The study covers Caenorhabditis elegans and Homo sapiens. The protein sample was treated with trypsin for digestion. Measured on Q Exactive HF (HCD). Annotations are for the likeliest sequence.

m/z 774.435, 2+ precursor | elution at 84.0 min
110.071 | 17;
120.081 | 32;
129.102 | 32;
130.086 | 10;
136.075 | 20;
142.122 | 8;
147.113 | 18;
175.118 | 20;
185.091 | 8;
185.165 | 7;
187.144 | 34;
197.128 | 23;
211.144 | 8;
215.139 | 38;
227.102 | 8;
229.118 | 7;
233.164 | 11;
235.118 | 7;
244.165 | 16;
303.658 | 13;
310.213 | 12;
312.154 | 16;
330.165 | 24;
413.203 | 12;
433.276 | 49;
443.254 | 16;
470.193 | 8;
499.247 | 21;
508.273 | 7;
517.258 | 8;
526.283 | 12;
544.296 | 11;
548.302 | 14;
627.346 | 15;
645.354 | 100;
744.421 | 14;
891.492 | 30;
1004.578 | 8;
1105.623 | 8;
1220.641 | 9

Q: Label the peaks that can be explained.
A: 147.113 [y1] | 433.276 [y4] | 548.302 [y5] | 645.354 [y6] | 744.421 [y7] | 891.492 [y8] | 1004.578 [y9] | 1105.623 [y10] | 1220.641 [y11] | 215.139 [b2] | 443.254 [b4] | 544.296 [b5] | 129.102 [y1-H2O] | 130.086 [y1-NH3] | 627.346 [y6-H2O] | 197.128 [b2-H2O] | 310.213 [b3-H2O] | 526.283 [b5-H2O] | 187.144 [a2] | 229.118 [internal LD] | 312.154 [internal VPN(deam)] | 330.165 [internal TLD] | 413.203 [internal VPN(deam)T] | 499.247 [internal PN(deam)TGK] | 120.081 [F immonium]

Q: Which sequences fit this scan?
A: LTLDTIFVPN(deam)TGKK
Confidence: high
Close rivals: -

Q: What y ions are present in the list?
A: y1, y4, y5, y6, y7, y8, y9, y10 and y11.

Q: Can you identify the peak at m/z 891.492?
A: m/z 891.492 corresponds to y8, i.e. the last 8 residues (FVPNTGKK), charge 1+.

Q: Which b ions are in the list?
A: b2, b4 and b5.